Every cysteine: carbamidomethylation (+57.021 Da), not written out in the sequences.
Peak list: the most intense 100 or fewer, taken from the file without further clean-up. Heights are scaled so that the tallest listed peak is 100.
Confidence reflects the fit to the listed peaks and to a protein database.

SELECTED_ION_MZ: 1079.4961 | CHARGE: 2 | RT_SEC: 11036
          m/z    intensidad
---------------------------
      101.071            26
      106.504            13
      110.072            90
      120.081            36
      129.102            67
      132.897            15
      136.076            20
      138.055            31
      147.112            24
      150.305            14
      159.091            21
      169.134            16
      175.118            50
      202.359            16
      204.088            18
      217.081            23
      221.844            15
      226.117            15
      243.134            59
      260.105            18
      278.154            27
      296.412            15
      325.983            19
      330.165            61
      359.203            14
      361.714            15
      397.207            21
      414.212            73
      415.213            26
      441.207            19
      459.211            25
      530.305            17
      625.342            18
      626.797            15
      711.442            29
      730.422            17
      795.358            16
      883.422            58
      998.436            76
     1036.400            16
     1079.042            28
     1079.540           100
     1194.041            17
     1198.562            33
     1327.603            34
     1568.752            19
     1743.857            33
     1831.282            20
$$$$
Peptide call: TDLEMQIESLN[+0.9840]EELAYMK [0.99]
PTMs: deamidation on N11
Elemental formula: C92H148N20O35S2
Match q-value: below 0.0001
Stretches of unproven order: T1-D2, Q6-I7, S9-L10, L14-Y16
Matched peaks: 147.112 = y1+, 278.154 = y2+, 625.342 = y5+, 883.422 = y7+, 998.436 = y8+, 1198.562 = y10+, 1327.603 = y11+, 1568.752 = y13+, 217.081 = b2+, 330.165 = b3+, 459.211 = b4+, 129.102 = y1-H2O+, 101.071 = Q immonium, 136.076 = Y immonium

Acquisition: Sampled organism(s): Homo sapiens. Sample conditions: material: tumor tissue; clinical group: adamantinomatous craniopharyngioma. enzyme=trypsin. Note that the data were acquired on Q Exactive Plus with HCD fragmentation.